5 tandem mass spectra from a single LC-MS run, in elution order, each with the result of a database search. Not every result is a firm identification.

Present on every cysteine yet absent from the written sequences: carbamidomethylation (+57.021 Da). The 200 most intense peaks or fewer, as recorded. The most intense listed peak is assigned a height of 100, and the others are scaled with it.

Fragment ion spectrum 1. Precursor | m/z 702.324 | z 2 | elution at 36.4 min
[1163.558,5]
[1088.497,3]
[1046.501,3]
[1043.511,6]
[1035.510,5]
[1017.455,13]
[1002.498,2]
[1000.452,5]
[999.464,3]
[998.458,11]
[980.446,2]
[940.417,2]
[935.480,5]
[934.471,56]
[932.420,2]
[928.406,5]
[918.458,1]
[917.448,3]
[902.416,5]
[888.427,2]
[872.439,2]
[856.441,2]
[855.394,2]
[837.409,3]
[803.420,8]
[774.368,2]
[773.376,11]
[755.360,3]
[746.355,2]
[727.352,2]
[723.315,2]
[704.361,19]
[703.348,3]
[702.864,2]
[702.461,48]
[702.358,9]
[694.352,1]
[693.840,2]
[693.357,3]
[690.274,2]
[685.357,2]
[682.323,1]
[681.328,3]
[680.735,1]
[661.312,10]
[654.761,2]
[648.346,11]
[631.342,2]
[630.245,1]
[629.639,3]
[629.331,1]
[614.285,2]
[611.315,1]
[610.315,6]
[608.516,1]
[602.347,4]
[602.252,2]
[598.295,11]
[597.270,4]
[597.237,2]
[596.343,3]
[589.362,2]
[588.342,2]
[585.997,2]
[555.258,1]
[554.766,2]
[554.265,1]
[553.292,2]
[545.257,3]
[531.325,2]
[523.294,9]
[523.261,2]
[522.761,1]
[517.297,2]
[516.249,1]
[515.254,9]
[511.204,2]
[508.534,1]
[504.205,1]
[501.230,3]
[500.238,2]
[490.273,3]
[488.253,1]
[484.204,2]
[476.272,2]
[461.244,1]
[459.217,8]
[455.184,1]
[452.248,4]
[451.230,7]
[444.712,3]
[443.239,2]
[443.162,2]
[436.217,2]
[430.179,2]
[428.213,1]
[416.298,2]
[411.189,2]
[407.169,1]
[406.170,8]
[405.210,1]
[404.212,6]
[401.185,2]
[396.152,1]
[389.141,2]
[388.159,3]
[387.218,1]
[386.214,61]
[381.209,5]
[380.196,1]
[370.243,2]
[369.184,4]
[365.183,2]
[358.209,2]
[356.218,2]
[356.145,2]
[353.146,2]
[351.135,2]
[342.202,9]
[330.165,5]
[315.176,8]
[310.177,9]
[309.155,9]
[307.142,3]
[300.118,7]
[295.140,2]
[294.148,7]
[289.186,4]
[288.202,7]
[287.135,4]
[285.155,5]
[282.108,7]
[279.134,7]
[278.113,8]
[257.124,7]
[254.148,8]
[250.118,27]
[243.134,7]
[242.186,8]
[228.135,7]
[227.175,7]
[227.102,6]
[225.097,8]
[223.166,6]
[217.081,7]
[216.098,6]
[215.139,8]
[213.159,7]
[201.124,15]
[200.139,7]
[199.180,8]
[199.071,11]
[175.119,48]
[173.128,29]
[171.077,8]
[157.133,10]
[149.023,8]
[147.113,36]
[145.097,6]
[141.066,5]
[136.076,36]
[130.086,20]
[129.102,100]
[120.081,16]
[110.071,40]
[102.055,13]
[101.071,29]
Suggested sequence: unidentified

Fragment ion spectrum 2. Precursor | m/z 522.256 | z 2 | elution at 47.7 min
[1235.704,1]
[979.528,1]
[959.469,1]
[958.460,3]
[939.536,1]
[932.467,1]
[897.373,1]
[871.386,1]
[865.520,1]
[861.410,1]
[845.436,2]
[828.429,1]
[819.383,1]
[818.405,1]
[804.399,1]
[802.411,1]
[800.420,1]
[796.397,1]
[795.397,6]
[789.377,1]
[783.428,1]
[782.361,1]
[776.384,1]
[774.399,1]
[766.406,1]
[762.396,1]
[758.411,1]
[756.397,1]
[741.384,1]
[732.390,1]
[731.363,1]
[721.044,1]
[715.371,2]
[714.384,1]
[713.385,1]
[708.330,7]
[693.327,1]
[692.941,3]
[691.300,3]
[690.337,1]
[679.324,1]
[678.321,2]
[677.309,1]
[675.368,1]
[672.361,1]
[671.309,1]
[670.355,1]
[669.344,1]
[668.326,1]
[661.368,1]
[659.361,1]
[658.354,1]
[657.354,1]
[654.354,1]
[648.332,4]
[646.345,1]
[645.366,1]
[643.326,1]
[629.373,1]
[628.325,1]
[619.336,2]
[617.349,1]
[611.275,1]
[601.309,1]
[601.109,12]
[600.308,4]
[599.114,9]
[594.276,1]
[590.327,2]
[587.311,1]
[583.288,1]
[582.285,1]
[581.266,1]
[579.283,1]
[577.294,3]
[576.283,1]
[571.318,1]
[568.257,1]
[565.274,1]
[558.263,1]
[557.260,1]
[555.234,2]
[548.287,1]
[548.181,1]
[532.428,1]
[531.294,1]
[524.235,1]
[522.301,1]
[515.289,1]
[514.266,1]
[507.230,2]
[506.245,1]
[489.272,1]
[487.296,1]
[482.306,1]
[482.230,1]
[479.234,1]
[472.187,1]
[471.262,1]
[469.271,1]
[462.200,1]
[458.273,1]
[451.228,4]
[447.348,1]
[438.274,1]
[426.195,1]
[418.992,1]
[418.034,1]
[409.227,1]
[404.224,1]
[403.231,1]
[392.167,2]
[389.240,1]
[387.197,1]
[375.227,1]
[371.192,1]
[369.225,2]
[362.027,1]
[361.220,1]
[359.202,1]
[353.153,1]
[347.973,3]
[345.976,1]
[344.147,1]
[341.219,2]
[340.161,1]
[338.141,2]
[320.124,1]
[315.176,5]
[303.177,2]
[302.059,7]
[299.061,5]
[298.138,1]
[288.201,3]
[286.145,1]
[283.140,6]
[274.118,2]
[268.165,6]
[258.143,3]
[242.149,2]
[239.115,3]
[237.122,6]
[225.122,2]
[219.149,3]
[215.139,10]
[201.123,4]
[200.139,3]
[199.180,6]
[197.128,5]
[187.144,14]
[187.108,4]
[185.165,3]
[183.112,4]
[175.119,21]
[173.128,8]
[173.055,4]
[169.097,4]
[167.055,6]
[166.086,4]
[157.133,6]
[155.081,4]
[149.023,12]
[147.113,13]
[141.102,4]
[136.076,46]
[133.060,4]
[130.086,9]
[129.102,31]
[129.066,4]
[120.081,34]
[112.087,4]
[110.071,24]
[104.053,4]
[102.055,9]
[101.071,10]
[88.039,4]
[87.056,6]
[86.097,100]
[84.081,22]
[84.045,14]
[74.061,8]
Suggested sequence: not identified

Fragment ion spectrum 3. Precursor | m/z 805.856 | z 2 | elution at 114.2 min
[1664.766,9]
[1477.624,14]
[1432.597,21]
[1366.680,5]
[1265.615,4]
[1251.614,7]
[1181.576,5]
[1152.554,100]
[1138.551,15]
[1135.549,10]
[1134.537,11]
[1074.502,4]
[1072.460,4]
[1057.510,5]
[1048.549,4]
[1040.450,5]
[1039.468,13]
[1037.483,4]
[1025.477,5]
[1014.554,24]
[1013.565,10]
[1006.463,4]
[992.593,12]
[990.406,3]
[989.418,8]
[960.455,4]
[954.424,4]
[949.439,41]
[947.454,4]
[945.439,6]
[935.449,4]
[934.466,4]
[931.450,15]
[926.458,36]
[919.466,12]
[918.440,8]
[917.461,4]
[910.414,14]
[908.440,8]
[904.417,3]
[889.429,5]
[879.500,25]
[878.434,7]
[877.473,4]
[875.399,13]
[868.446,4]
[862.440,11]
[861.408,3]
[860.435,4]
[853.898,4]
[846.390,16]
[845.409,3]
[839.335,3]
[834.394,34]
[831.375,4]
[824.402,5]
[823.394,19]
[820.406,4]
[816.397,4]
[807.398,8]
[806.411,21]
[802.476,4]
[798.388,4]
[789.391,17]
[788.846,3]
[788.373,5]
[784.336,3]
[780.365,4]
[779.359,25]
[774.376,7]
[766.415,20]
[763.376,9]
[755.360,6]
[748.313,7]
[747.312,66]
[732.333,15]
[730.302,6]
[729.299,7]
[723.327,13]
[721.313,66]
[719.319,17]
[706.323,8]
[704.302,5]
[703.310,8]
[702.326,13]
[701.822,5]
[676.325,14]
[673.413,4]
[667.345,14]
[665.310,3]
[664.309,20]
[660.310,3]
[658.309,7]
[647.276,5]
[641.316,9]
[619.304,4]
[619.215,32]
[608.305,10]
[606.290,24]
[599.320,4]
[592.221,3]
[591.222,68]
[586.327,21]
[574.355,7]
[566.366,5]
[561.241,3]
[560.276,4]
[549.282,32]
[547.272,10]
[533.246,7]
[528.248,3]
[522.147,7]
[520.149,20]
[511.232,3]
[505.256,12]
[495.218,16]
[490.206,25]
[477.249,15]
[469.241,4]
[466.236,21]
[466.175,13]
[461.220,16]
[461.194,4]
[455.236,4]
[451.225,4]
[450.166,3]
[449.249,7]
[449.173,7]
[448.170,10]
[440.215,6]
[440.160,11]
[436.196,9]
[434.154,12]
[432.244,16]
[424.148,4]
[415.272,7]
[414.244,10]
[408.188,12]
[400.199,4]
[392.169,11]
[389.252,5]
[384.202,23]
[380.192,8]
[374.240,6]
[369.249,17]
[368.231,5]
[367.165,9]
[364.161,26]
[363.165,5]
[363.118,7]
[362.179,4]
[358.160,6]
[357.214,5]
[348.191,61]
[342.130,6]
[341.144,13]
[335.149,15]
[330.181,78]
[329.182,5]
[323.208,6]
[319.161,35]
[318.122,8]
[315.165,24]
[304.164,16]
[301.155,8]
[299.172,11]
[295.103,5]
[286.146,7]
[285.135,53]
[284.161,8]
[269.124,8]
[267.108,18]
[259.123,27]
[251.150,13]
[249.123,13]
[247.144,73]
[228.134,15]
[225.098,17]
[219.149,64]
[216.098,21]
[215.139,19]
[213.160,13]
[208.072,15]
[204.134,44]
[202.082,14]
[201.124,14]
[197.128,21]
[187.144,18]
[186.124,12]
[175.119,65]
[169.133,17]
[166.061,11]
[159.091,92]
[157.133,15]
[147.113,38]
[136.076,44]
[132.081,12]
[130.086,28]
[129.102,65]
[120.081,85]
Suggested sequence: no reliable match

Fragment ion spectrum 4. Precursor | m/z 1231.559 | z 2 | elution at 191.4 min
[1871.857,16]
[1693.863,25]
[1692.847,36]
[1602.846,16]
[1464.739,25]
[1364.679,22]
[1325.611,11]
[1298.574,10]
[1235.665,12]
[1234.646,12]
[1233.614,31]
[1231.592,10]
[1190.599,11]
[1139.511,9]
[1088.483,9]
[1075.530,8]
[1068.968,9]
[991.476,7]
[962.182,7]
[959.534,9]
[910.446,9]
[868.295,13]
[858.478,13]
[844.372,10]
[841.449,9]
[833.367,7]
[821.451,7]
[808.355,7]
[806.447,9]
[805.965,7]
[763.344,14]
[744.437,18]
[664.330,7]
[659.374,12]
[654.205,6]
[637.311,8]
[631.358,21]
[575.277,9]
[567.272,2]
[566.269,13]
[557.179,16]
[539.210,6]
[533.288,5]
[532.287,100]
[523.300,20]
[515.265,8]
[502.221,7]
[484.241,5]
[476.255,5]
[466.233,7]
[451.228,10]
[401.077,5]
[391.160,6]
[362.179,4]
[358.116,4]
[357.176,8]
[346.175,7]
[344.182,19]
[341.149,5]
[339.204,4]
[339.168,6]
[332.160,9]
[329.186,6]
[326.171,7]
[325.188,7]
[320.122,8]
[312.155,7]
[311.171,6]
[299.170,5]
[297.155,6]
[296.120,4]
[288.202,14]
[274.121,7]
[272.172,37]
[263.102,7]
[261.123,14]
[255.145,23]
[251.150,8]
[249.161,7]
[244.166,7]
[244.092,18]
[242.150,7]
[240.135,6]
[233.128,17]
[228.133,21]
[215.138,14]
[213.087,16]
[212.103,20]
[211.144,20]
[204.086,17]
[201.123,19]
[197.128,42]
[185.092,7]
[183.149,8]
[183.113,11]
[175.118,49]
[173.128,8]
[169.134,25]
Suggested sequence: no peptide assigned

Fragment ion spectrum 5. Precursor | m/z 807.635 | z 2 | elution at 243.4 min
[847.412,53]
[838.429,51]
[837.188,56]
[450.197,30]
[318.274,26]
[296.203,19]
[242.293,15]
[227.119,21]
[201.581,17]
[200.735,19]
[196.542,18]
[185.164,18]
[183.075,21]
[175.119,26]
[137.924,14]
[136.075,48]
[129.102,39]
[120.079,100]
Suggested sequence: no confident match

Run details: Sample species: Schistosoma mansoni. Experimental condition: material: male head; time: adult, 45 days after mouse infection; sex: male. Enzymatic digestion was performed using trypsin.